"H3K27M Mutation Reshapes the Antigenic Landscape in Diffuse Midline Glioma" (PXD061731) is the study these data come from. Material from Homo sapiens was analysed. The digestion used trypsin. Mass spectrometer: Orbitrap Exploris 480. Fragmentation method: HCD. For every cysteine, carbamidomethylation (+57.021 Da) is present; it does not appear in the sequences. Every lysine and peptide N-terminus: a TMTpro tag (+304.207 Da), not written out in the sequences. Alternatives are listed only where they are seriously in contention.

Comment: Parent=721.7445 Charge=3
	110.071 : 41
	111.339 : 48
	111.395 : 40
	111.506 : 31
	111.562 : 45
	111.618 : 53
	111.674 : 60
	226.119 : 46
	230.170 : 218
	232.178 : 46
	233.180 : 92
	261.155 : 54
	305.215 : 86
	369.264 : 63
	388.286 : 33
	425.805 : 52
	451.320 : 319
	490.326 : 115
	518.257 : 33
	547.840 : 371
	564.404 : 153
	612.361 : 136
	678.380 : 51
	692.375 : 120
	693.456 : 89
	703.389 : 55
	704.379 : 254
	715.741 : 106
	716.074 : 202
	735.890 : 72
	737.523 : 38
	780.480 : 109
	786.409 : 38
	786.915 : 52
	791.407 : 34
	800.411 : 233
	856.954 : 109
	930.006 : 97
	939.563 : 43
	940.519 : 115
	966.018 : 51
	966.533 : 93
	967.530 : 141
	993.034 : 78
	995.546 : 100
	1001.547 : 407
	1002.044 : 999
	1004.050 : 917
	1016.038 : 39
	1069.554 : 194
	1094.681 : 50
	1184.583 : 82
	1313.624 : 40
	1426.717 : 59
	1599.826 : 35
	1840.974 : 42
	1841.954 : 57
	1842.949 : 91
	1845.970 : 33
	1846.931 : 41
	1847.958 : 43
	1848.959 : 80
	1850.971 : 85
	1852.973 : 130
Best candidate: KLEDECSELK
Confidence: 0.99
Modifications: only the fixed ones
Elemental formula: C75[13C]21H162N16[15N]6O30S
Error: +1.9 ppm
Bond coverage: 9 of 9
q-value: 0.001
Observed mass: 2162.212 Da
Residues the ladder does not order: none
Marked peaks: {"305.215": "intact tag", "369.264": "b1 2+", "425.805": "b2 2+", "451.320": "y1", "490.326": "b3 2+", "547.840": "b4 2+", "564.404": "y2", "612.361": "b5 2+", "692.375": "b6 2+", "693.456": "y3", "715.741": "parent-H2O 3+", "716.074": "parent-NH3 3+", "735.890": "b7 2+", "737.523": "b1", "780.480": "y4", "791.407": "b8-H2O 2+", "800.411": "b8 2+", "856.954": "b9 2+", "940.519": "y5", "1069.554": "y6", "1094.681": "b4", "1184.583": "y7", "1313.624": "y8", "1426.717": "y9", "1599.826": "b8"}